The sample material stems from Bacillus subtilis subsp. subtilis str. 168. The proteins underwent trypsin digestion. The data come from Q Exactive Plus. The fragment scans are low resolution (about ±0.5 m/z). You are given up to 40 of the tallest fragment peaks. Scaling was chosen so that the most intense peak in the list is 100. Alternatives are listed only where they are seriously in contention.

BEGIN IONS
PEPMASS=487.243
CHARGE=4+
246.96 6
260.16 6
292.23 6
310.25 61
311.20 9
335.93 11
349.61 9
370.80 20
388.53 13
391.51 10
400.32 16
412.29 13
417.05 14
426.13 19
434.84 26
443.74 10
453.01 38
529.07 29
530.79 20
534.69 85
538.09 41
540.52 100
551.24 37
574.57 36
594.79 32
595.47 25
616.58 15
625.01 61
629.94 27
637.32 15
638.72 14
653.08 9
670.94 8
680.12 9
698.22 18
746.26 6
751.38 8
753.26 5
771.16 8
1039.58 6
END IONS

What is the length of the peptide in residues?
Peptide length = 16 residues.

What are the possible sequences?
KVC[+57.0215]YFTSNGITHIDYK, probability 99%

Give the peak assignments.
310.25: y2
538.09: y4
530.79: y9^2
574.57: y10^2
625.01: y11^2
417.05: y11^3
551.24: b4
698.22: b5
349.61: b5^2
400.32: b6^2
443.74: b7^2
529.07: b9^2
292.23: y2-H2O
1039.58: b9-H2O

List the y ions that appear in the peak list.
y2, y4, y9, y10 and y11.

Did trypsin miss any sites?
Missed cleavage count: 1; located after K1.